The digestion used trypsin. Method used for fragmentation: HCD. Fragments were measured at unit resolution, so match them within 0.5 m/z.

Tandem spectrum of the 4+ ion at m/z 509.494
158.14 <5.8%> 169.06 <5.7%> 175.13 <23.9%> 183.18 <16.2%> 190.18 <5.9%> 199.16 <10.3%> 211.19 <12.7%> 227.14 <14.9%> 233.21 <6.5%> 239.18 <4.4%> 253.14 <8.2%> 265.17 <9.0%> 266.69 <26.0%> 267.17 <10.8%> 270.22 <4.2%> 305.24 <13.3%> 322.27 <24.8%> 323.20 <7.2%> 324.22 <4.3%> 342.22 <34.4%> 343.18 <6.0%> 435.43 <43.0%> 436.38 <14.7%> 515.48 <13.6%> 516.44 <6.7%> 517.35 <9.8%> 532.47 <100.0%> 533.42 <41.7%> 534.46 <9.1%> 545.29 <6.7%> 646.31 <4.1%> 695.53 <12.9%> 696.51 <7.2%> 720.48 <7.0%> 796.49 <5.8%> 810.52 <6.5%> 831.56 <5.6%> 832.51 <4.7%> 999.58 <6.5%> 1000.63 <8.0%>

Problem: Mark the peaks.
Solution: 158.14 (y1-17), 175.13 (y1), 265.17 (a2), 266.69 (y4(2+)), 305.24 (y2-17), 322.27 (y2), 435.43 (y3), 436.38 (y3 13C), 515.48 (y4-17), 517.35 (a4), 532.47 (y4), 533.42 (y4 13C), 545.29 (b4), 646.31 (b5), 695.53 (y5), 696.51 (y5 13C), 810.52 (y6), 831.56 (b7), 999.58 (b9)

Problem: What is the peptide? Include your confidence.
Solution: YEDHTGKPAPEDYPLFR (99%)